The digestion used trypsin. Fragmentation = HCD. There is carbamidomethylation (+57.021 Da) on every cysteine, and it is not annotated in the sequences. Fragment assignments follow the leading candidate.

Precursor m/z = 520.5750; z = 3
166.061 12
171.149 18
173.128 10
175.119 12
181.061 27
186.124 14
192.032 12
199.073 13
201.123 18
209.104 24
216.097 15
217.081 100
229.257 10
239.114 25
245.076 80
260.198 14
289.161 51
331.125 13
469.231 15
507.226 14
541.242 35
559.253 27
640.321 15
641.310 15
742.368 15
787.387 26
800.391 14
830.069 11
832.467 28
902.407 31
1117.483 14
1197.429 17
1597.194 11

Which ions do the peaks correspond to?
175.119: y1, 289.161: y2, 541.242: y4, 640.321: y5, 787.387: y6, 902.407: y7, 1117.483: y9, 559.253: y9++, 245.076: b2, 507.226: y8-NH3++, 217.081: a2, 216.097: int. SQ, 331.125: int. SQD

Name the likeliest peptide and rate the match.
DEVVSQDFVHDNR
Probability correct: 99%